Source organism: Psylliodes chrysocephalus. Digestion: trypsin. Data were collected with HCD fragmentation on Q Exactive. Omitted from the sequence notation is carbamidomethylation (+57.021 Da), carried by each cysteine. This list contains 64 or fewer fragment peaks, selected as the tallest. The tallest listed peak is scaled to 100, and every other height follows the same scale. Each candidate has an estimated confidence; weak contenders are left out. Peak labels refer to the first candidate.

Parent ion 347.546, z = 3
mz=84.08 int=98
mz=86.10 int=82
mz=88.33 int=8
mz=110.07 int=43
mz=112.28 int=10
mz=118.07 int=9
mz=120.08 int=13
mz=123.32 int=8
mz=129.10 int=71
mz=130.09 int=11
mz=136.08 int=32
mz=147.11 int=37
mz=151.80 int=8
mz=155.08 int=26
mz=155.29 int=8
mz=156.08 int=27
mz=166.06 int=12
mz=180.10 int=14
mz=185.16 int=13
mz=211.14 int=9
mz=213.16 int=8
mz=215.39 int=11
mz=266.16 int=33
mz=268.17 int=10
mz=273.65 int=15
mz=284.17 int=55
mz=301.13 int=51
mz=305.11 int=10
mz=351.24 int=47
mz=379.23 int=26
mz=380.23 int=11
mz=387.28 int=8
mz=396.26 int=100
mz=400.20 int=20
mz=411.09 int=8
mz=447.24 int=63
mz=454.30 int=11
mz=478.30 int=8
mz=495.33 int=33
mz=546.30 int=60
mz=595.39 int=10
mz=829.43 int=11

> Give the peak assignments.
- 147.11: y1
- 284.17: y2
- 447.24: y3
- 546.30: y4
- 273.65: y4^2+
- 396.26: b4
- 495.33: b5
- 379.23: b7^2+
- 129.10: y1-H2O
- 130.09: y1-NH3
- 266.16: y2-H2O
- 478.30: b5-NH3
- 155.08: internal-GP
- 185.16: internal-LV-CO
- 211.14: internal-PL
- 213.16: internal-LV
- 301.13: internal-YH
- 84.08: immonium K-NH3
- 86.10: immonium L/I
- 110.07: immonium H
- 136.08: immonium Y

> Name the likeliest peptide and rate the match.
- KGPLVVYHK: almost certain

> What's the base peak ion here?
For m/z 396.26, the assignment is b4: the first 4 residues (KGPL), charge 1+.

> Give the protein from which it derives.
Large ribosomal subunit protein uL4 C-terminal domain-containing protein (PSYICH_LOCUS5565, A0A9P0CRF0), residues 208 to 216.

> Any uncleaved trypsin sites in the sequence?
Missed cleavages: 1; C-terminal to K1.